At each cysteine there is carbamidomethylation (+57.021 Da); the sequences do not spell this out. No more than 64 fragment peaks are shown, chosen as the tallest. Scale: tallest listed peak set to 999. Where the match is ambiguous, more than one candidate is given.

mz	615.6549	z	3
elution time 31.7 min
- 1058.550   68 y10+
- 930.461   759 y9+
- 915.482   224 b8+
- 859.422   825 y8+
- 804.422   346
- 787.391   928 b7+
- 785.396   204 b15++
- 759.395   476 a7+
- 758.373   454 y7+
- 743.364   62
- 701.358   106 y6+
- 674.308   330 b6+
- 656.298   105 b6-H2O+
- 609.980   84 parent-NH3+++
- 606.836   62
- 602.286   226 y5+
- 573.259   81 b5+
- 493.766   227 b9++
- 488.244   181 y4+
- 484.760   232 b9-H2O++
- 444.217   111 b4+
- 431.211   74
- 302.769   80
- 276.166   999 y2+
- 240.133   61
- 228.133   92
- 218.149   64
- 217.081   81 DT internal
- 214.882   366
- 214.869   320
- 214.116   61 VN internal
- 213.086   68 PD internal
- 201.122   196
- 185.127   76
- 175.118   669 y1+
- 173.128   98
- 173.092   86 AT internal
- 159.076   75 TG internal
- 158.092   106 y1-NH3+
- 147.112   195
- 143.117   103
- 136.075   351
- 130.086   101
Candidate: TRADETLKATGVNPDTR
Confidence: 0.99
Modifications: none | Chemical formula: C75H129N25O29 | Calculated mass: 1843.9388 Da | Precursor mass error: +2.2 ppm | Bond coverage: 12 of 16 | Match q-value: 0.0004 | Observed mass: 1843.943 Da | Order taken from the database: T1-D4, P14-D15

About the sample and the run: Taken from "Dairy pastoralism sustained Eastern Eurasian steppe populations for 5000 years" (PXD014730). Experimental condition: organism: Homo sapiens (ancient); material: dental calculus; extract: demineralized, SP3 protein extraction. Enzymatic digestion was performed using trypsin. The instrument used was Q Exactive.